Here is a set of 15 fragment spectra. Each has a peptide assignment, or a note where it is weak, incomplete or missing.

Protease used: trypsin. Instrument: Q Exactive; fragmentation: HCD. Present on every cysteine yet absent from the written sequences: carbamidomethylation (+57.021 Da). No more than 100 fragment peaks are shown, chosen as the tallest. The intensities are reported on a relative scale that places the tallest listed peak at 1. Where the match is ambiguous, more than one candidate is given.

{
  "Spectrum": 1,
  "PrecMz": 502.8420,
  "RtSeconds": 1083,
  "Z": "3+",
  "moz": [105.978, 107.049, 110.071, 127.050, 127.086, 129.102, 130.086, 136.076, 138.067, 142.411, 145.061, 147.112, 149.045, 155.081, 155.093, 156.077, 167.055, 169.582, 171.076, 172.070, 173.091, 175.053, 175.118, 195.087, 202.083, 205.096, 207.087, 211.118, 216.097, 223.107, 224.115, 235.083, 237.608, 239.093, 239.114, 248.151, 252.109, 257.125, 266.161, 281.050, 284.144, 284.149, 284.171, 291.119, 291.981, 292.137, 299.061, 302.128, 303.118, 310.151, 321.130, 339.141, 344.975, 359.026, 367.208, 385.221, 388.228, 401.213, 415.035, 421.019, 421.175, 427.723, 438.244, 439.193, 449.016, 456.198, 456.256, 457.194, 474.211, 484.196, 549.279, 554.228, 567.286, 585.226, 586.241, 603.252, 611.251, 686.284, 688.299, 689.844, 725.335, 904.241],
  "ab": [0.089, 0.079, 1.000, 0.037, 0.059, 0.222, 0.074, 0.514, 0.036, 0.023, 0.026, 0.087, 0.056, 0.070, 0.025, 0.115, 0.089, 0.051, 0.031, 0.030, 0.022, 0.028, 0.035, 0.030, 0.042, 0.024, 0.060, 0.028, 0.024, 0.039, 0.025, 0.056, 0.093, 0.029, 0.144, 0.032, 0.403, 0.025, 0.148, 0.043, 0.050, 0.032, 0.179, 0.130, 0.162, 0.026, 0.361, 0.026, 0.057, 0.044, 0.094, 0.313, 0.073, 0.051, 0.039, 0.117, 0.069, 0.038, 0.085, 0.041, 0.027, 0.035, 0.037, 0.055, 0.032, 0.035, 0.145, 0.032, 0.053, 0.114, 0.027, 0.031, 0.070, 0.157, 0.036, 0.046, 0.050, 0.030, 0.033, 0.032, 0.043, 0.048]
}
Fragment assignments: none made
Putative peptide: unknown

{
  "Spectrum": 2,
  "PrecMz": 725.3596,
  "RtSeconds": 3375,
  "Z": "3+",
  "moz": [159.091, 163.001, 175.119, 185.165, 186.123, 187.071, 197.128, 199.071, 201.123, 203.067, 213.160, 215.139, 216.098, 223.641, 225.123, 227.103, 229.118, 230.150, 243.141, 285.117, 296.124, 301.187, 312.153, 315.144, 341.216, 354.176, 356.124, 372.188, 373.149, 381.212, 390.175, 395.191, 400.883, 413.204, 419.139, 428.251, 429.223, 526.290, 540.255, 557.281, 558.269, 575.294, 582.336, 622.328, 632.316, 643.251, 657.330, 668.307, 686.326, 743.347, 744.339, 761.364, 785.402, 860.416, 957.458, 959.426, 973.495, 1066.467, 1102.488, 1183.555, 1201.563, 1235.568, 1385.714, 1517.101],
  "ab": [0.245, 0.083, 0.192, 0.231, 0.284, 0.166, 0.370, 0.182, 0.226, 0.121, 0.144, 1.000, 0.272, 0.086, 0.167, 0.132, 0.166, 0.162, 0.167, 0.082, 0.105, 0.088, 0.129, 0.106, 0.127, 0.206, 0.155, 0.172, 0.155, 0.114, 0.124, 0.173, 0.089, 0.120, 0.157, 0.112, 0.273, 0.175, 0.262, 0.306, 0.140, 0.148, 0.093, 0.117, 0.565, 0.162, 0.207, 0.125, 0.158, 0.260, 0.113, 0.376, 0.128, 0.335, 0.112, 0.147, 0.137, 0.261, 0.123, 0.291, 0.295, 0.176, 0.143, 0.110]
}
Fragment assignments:
  390.175 y3 +WQG
  575.294 y5 +GK
  632.316 y6 +G
  761.364 y7 +E
  860.416 y8 +V
  973.495 y9 +I
  1385.714 y13
  395.191 b7^2
  1102.488 b10 +PES
  1201.563 b11 +V
  187.071 y2-NH3
  373.149 y3-NH3
  558.269 y5-NH3
  743.347 y7-H2O
  744.339 y7-NH3
  957.458 y18-H2O^2
  225.123 b2-H2O
  312.153 b3-H2O
  643.251 b6-H2O
  1183.555 b11-H2O
  215.139 a2
  185.165 internal-VI-CO
  186.123 internal-GK
  201.123 internal-LS
  203.067 internal-SD
  213.160 internal-VI
  227.103 internal-PE
  229.118 internal-VE
  230.150 internal-TK
  315.144 internal-WQ
  372.188 internal-EGGK
  413.204 internal-PESV
  419.139 internal-SDDT
  429.223 internal-GGKW
  526.290 internal-PESVI
  159.091 W immonium
Putative peptide: ELSDDTKPESVIVEGGKWQG
Confidence in the match: 90%
Elemental formula: C94H148N24O35
Theoretical neutral mass: 2173.0539 Da

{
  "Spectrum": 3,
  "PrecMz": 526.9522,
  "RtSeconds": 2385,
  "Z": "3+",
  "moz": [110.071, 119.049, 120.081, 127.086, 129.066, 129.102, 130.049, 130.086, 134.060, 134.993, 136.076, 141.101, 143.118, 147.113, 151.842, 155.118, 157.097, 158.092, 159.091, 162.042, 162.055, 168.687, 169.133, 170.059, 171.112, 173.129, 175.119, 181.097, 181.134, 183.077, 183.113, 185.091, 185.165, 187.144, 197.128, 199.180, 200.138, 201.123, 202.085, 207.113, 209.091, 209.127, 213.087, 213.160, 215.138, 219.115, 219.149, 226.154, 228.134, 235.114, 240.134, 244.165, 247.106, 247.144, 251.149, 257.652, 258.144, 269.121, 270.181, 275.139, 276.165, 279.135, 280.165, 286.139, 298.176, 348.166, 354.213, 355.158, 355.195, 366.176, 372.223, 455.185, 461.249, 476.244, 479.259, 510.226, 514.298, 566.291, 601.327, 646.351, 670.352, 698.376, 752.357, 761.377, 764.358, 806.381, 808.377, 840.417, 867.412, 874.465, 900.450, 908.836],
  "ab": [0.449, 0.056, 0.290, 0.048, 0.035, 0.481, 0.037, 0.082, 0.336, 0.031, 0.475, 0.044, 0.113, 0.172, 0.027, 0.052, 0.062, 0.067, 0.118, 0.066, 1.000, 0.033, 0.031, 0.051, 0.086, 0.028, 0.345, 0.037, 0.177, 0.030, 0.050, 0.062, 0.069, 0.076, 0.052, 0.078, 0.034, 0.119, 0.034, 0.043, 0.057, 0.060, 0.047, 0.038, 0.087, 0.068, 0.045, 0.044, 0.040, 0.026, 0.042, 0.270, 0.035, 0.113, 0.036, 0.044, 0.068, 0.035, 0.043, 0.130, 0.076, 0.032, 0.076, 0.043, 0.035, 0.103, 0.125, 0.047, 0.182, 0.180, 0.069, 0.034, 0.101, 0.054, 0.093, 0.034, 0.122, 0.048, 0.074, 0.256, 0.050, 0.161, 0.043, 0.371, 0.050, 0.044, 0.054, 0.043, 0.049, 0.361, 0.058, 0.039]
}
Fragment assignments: none made
Putative peptide: unassigned

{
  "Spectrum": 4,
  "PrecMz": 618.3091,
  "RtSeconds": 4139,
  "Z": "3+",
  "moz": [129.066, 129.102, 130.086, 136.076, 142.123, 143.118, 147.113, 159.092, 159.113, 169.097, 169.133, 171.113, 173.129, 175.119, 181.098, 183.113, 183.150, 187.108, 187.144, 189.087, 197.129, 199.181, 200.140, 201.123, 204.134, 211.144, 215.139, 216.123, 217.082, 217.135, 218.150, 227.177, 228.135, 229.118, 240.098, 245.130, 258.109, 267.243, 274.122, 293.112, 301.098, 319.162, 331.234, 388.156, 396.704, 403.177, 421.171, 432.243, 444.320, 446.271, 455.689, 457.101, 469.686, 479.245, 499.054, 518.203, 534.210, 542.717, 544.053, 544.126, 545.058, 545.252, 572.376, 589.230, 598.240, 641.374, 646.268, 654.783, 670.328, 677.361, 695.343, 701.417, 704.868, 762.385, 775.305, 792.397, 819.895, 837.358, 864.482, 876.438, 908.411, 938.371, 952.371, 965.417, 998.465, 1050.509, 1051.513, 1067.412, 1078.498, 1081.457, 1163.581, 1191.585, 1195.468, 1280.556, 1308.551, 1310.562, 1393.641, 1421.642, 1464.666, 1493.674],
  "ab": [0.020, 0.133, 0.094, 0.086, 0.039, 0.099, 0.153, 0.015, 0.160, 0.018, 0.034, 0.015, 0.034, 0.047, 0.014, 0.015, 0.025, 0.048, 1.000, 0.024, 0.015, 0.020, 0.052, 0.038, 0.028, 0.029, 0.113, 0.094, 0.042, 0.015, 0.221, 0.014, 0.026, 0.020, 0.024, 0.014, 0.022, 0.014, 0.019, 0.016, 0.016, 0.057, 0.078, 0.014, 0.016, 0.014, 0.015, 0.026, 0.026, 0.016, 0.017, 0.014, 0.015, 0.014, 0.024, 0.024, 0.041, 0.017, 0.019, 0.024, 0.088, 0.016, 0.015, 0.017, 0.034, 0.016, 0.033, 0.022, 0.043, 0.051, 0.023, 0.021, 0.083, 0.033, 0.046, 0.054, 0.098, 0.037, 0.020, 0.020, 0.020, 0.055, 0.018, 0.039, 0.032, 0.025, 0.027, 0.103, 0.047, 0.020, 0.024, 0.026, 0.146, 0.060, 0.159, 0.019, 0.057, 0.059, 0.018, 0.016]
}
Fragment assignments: none made
Putative peptide: no confident match

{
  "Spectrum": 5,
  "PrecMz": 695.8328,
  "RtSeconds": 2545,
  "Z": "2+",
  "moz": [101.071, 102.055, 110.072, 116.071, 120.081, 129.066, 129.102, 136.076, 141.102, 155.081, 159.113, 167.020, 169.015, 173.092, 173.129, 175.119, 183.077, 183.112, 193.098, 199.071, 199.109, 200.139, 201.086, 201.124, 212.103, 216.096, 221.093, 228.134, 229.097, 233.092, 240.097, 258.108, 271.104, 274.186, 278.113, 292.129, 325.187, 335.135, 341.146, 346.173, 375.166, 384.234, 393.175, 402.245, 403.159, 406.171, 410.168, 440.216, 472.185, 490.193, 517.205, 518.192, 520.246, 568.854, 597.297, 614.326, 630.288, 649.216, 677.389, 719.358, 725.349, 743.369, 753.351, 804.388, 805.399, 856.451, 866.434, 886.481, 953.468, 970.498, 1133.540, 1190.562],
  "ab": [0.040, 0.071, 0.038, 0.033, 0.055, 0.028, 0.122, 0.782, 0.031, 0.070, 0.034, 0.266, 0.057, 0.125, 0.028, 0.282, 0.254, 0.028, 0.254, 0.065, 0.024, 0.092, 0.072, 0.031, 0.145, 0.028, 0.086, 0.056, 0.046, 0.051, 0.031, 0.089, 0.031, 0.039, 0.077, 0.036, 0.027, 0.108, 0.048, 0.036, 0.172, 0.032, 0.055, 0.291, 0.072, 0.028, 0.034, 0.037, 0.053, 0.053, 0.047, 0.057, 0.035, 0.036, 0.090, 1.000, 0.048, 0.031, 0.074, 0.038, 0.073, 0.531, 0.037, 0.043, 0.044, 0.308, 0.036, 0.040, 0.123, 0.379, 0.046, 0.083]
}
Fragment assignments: none made
Putative peptide: unassigned

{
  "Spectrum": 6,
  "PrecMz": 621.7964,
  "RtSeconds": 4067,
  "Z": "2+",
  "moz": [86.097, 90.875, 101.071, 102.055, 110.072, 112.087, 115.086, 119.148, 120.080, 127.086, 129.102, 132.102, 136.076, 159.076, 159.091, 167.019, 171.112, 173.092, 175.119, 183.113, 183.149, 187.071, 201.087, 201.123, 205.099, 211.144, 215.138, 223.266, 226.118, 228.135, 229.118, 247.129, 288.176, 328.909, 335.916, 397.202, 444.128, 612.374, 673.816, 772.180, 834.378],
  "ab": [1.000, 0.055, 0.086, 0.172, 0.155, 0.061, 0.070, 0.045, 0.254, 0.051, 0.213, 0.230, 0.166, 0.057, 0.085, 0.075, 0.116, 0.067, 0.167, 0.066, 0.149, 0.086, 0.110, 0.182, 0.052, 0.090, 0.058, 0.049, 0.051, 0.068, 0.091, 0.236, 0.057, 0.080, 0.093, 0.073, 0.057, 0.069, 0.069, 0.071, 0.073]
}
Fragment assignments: none made
Putative peptide: no peptide assigned

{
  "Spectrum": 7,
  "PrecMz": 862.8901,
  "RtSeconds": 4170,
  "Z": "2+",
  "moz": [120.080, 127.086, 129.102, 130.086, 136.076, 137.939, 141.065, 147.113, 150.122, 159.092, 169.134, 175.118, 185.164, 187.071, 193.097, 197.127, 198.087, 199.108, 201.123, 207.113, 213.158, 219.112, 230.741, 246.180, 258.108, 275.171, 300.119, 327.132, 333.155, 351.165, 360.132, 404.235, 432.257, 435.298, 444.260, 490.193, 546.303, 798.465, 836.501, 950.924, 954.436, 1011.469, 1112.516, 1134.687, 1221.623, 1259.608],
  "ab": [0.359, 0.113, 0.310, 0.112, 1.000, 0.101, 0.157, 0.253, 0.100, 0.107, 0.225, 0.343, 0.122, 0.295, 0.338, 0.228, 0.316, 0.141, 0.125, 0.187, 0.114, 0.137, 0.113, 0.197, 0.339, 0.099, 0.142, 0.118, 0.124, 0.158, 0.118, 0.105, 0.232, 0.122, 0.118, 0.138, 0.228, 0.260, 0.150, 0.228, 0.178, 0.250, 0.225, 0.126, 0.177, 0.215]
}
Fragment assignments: none made
Putative peptide: no peptide assigned

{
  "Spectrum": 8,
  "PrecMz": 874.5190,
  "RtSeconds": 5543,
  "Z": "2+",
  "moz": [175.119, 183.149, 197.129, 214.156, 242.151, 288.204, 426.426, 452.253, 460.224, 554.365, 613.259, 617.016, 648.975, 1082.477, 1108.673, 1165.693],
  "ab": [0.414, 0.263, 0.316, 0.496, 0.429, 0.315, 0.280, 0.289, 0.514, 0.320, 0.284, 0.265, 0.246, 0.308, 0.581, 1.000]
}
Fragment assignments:
  175.119 y1 +R
  288.204 y2 +I
  1108.673 y10
  1165.693 y11 +G
  242.151 b2 +QL
  452.253 b4-H2O
  214.156 a2
Putative peptide: QLIDLGPTGLLPLEIR
Confidence in the match: 90%
Elemental formula: C80H138N20O23
Theoretical neutral mass: 1747.0244 Da

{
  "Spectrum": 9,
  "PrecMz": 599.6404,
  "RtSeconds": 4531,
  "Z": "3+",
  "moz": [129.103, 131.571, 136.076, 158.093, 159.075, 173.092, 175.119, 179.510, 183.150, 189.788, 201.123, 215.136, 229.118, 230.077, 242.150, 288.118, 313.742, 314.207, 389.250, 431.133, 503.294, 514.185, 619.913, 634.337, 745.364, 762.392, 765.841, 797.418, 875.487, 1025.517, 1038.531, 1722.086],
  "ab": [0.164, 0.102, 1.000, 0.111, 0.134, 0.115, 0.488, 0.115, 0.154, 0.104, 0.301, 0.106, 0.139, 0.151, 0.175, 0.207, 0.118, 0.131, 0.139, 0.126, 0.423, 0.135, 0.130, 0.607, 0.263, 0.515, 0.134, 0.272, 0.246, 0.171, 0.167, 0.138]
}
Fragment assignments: none made
Putative peptide: no confident match

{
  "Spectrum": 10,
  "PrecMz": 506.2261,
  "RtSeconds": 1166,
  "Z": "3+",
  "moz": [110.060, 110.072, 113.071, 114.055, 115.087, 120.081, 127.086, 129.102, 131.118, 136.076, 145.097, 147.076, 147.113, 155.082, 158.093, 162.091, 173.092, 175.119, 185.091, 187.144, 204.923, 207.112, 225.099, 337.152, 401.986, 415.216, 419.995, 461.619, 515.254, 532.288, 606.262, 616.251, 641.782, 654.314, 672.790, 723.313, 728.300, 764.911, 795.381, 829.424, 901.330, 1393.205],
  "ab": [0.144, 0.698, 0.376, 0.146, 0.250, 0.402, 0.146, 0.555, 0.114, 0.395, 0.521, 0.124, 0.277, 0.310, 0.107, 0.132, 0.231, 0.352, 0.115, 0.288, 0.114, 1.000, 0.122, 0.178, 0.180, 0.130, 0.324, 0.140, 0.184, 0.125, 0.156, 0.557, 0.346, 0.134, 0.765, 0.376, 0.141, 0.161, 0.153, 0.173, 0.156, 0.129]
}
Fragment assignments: none made
Putative peptide: not identified

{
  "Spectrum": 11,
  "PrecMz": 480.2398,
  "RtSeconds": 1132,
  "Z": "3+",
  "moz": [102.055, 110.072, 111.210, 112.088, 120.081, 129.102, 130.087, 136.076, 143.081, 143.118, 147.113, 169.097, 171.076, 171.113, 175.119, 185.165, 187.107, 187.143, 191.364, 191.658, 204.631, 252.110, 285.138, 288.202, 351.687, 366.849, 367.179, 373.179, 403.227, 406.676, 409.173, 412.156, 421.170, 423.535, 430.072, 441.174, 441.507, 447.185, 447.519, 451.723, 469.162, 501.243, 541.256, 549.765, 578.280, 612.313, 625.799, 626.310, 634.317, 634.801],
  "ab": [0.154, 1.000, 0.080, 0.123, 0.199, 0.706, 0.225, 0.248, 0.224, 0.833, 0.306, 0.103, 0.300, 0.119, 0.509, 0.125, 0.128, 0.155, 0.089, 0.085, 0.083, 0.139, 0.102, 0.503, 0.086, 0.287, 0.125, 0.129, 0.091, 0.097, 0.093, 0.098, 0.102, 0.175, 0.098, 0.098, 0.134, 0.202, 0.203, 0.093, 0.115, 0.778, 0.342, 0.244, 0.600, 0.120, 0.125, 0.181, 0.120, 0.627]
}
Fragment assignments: none made
Putative peptide: no reliable match

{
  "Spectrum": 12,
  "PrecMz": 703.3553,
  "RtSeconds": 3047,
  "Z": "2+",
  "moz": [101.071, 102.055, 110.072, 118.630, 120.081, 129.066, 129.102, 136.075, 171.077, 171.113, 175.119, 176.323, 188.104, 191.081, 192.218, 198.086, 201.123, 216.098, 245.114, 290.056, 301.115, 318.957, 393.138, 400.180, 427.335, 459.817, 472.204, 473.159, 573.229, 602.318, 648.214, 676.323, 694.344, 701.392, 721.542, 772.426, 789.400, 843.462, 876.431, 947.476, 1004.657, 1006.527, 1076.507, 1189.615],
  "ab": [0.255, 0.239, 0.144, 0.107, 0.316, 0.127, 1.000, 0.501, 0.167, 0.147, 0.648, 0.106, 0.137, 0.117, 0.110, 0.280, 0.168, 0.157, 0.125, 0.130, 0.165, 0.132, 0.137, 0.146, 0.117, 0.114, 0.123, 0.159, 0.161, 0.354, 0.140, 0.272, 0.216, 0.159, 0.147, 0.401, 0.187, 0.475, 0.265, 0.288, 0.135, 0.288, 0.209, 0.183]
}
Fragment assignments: none made
Putative peptide: unknown

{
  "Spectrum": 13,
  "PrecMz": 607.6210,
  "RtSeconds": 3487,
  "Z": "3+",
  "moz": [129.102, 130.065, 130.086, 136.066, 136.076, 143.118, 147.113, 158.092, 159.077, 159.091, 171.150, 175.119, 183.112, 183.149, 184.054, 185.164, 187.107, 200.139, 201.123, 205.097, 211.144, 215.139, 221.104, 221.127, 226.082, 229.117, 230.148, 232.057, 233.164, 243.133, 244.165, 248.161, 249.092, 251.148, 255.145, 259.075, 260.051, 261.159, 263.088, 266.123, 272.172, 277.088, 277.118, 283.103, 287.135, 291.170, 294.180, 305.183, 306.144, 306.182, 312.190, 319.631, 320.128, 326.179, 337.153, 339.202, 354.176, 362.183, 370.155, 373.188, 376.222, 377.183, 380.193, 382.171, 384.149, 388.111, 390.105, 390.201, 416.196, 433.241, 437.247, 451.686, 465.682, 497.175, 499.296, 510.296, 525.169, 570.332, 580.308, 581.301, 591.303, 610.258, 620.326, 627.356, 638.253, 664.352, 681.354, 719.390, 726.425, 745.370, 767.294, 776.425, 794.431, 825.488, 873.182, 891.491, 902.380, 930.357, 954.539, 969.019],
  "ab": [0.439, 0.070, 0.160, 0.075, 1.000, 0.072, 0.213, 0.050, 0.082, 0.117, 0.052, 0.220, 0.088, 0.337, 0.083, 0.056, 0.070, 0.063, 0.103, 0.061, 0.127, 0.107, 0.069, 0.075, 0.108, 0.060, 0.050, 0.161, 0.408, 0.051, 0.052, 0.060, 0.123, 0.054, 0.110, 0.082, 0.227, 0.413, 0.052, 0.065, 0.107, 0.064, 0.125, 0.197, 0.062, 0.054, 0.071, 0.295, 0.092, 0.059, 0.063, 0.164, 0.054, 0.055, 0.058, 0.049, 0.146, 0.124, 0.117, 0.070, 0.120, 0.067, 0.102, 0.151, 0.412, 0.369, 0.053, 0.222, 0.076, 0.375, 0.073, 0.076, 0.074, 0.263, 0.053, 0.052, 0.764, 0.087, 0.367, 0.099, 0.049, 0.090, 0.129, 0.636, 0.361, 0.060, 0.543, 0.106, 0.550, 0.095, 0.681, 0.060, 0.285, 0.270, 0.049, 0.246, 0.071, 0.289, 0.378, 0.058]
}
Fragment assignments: none made
Putative peptide: unidentified

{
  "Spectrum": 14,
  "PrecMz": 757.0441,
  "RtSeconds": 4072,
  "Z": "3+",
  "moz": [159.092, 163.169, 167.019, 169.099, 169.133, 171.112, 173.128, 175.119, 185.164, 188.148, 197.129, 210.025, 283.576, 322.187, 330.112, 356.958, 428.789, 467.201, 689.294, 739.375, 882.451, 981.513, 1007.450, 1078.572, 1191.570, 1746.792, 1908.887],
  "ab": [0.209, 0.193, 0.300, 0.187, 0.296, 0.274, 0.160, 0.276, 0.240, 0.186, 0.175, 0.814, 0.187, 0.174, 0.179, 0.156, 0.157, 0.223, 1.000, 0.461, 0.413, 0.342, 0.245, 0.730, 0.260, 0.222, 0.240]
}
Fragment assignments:
  175.119 y1 +R
  882.451 y7
  981.513 y8 +V
  1078.572 y9 +P
  467.201 b5
  1007.450 b11
  1191.570 b13 +LA
  159.092 W immonium
Putative peptide: ANSGHPGTPMGLAPVGYTLWSR
Confidence in the match: 90%
Elemental formula: C101H153N29O29S
Theoretical neutral mass: 2268.1110 Da

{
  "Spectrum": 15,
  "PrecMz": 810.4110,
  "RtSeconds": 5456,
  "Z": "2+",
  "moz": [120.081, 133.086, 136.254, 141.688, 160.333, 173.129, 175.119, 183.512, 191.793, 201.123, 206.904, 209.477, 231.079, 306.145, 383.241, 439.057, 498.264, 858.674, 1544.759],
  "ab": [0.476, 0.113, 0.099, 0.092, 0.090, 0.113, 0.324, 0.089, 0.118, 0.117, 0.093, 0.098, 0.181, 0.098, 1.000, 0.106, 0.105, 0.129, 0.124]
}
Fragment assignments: none made
Putative peptide: no peptide assigned